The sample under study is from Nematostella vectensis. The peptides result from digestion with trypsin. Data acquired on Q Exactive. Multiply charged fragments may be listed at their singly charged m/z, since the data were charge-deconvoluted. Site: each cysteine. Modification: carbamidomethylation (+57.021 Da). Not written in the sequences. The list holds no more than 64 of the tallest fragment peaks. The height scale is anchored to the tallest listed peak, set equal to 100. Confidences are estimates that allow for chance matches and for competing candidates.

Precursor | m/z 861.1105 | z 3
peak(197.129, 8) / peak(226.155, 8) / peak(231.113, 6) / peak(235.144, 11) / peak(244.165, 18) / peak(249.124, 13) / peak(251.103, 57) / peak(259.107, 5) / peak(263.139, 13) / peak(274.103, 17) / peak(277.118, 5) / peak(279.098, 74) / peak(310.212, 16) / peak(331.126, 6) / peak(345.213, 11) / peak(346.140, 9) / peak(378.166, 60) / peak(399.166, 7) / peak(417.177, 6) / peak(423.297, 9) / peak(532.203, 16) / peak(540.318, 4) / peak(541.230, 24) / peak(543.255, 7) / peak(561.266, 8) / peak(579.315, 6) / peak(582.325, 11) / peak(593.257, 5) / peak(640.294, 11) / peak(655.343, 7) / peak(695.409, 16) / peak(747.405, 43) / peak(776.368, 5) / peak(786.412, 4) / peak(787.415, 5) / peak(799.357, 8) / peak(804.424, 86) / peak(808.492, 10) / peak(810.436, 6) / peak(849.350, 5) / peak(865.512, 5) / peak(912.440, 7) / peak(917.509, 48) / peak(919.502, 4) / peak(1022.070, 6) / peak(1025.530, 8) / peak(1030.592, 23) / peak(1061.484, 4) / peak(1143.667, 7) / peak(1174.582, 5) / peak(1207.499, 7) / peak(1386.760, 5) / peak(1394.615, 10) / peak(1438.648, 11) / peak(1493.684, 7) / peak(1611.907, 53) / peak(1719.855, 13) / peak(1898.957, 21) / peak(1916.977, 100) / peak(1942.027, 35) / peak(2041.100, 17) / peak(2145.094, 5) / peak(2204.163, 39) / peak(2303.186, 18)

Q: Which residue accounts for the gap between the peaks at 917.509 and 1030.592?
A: The gap equals 113.083 and corresponds to leucine or isoleucine (L/I), which has a residue mass of 113.084.

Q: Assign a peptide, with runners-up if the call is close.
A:
  DYVYVSQDPKDQLLLGPAYATPK (prob. 99%)

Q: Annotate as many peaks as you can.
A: y2-H2O = 226.155 | YV-CO internal = 235.144 | y2 = 244.165 | a2 = 251.103 | YV internal = 263.139 | b2 = 279.098 | SQD internal = 331.126 | y3 = 345.213 | b3 = 378.166 | b4 = 541.230 | y5 = 579.315 | PKDQL internal = 582.325 | b5 = 640.294 | PKDQLL internal = 695.409 | y7 = 747.405 | b13 2+ = 776.368 | y8-H2O = 786.412 | y8 = 804.424 | y9 = 917.509 | y10 = 1030.592 | y11 = 1143.667 | y13 = 1386.760 | b12 = 1438.648 | y15 = 1611.907 | y18 = 1942.027 | y19 = 2041.100 | y20 = 2204.163

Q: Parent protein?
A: Trifunctional enzyme subunit beta, mitochondrial (NEMVEDRAFT_v1g120584, A7SJI9), residues 302 to 324.

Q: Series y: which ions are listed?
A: y2, y3, y5, y7, y8, y9, y10, y11, y13, y15, y18, y19 and y20.

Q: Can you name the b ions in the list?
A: b2, b3, b4, b5, b12 and b13.